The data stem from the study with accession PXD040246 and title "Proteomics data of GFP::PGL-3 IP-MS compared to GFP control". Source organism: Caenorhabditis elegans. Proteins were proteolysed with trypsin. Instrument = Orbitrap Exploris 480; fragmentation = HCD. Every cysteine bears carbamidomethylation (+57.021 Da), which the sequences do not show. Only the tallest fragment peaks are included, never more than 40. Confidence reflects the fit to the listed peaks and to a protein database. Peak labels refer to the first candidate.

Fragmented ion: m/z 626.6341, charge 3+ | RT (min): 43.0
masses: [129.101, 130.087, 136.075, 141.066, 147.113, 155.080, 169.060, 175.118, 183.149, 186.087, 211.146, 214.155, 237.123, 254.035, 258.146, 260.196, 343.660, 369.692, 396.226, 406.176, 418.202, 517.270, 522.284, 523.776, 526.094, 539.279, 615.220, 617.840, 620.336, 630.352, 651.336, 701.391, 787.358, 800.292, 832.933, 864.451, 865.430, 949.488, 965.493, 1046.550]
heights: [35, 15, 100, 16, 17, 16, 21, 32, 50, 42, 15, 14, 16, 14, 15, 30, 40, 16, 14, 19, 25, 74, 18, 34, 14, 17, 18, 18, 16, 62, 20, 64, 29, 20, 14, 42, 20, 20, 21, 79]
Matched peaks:
136.08: immonium Y
169.06: b2-NH3
175.12: y1
186.09: b2
418.20: y3
517.27: y4
615.22: internal PSDDAE
630.35: y5
701.39: y6
800.29: b8
864.45: y7
965.49: y8
Ranking: {"ANPSDDAELTYAIVQDR": "99%"}
Elemental formula: C79H124N22O31
Bond coverage: 9 of 16
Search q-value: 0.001
Precursor neutral mass: 1876.880 Da
Residues whose order the peaks leave open: A1-N2, P3-E8, Q15-D16